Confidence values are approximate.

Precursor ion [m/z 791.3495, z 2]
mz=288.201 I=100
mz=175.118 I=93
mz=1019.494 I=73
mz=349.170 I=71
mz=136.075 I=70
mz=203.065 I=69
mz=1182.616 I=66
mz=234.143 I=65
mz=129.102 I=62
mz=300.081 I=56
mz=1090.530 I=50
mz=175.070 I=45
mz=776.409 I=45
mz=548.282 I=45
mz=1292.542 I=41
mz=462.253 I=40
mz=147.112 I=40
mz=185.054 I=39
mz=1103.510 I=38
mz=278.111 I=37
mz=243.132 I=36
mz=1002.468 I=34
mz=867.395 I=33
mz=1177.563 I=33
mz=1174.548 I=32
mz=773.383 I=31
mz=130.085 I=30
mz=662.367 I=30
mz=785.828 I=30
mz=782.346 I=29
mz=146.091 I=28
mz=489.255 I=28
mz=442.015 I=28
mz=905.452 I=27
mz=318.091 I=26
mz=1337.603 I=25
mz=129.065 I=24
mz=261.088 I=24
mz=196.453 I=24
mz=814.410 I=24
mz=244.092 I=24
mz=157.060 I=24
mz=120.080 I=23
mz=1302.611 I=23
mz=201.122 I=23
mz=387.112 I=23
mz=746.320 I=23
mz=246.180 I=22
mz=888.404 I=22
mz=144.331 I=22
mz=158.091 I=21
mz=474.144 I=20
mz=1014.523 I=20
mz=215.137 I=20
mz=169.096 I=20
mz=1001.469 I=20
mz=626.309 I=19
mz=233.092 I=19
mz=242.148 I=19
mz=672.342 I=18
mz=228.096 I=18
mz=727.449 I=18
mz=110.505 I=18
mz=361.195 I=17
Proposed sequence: DSDSSANENSLLDSK (very strong, 99%)
Modified residues: none
Chemical formula: C61H100N18O31
Precursor error: +2.7 ppm
Explained intensity: 40%
Bonds covered: 12 of 14
Protein match: Ubiquitin-protein ligase E3A (ube3a, A0A671VBY4)
Taxon: Sparus aurata
What each peak is:
y1-H2O 129.10
y1-NH3 130.09
y1 147.11
a2 175.07
b2-H2O 185.05
b2 203.07
y2 234.14
b3-H2O 300.08
b3 318.09
y3 349.17
b4-H2O 387.11
y4 462.25
b5-H2O 474.14
y6 662.37
y7 776.41
y8 905.45
y9-NH3 1002.47
y9 1019.49
y10 1090.53
y11 1177.56
Apparently also in the isolation window: YNQATNNFHQWR [z=2] - y1 175.12, b2 278.11, y2 361.20, y3 489.26, y4 626.31, y5 773.38, y7 1001.47

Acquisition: Sample source (organism): Sparus aurata. Sample details: material: skin mucus; treatment: hypoxia. The digest was prepared with trypsin. Instrument = Q Exactive.